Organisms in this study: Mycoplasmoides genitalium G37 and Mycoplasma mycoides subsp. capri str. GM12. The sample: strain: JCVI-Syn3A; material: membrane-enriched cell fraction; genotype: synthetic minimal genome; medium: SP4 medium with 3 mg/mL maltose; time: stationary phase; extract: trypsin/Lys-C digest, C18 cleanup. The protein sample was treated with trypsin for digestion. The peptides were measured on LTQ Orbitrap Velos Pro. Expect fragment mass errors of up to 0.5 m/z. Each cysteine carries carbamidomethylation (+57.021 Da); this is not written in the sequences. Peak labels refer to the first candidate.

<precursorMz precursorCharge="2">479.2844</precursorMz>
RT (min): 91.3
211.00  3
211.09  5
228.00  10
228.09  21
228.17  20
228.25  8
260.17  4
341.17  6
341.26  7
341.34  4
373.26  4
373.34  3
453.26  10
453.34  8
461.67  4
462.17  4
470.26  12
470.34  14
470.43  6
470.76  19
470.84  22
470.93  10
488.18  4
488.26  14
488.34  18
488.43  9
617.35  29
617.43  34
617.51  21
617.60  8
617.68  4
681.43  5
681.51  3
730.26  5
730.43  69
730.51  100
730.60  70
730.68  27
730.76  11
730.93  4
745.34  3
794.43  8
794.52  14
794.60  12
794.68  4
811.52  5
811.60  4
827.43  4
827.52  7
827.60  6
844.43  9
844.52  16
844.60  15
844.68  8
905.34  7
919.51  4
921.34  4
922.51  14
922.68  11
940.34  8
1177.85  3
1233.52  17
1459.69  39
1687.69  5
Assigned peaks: 260.17 -> y2, 373.26 -> y3, 488.34 -> y4, 617.43 -> y5, 730.51 -> y6, 844.52 -> y7, 228.09 -> b2, 341.26 -> b3, 811.52 -> b7, 827.52 -> y7-NH3, 211.09 -> b2-NH3, 453.26 -> b4-NH3, 681.43 -> b6-NH3, 794.52 -> b7-NH3
Possible identities:
1) LNLEDLLK (0.99)
Modifications: none | Chemical formula: C43H76N10O14 | Theoretical neutral mass: 956.5542 Da | Precursor error: -0.0 ppm | Matched intensity: 29% | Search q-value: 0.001 | Protein: IstB-like ATP binding family protein (TS59_0675, A0AAE2JTN0) | Protein positions: 412-419 | Termini: one end was not made by the enzyme | Order taken from the database: none